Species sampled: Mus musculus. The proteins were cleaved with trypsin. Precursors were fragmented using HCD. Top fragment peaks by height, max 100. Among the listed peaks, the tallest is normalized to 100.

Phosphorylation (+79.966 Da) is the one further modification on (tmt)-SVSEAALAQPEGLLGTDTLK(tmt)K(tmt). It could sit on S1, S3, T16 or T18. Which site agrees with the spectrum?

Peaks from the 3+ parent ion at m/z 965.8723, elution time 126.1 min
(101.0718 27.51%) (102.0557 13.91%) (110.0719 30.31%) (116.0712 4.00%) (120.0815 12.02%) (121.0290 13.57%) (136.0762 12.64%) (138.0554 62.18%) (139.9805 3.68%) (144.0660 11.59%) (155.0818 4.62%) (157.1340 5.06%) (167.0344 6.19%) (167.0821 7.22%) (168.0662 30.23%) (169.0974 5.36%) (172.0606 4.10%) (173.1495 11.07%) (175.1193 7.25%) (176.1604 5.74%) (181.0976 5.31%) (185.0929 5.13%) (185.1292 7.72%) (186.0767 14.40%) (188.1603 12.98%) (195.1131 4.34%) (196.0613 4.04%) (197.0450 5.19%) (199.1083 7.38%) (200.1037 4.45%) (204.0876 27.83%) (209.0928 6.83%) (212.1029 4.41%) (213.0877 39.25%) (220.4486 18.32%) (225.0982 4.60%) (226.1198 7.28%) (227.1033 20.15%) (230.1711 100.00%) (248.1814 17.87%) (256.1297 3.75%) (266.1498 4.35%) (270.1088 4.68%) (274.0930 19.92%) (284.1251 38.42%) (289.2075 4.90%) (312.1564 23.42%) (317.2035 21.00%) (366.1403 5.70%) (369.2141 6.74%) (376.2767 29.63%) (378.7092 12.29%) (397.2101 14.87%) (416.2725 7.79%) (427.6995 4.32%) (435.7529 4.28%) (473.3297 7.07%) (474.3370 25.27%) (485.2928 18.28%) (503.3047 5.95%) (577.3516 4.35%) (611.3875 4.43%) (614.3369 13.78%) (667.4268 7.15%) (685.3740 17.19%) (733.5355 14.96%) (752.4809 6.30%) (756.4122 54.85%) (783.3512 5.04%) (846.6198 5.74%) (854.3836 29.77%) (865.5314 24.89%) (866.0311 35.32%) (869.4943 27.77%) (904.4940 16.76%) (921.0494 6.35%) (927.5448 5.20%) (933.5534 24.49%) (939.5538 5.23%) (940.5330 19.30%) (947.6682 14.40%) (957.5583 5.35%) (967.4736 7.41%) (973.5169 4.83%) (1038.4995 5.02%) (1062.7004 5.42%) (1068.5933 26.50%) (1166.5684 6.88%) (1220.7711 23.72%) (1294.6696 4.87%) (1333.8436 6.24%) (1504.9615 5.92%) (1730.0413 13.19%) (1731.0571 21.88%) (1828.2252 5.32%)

The site that agrees with b1 at 317.2035 and b2 at 416.2725 is S3 and not S1. S3, not T16, is consistent with b6 at 854.3836, y12++ at 865.5314 and y7 at 1220.7711. Judged by y4++ at 474.3370, b6 at 854.3836 and y12++ at 865.5314, the fit is to S3 and not to T18. Site: S3. Peptide: (tmt)-SVS(ph)EAALAQPEGLLGTDTLK(tmt)K(tmt).

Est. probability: 99%
Peak labels:
101.0718  Q immonium
102.0557  E immonium
230.1711  intact tag
284.1251  internal PEG
289.2075  a1
317.2035  b1
376.2767  y1
397.2101  internal PEGL
416.2725  b2
474.3370  y4++
485.2928  b3-H3PO4
614.3369  b4-H3PO4
667.4268  y8++
685.3740  b5-H3PO4
733.5355  y2
752.4809  y10++
756.4122  b6-H3PO4
783.3512  b5
846.6198  y3
854.3836  b6
865.5314  y12++
866.0311  y12++ iso1
869.4943  b7-H3PO4
921.0494  y13-NH3++
940.5330  b8-H3PO4
947.6682  y4
967.4736  b7
1062.7004  y5
1068.5933  b9-H3PO4
1166.5684  b9
1220.7711  y7
1333.8436  y8
1730.0413  y12
1731.0571  y12 iso1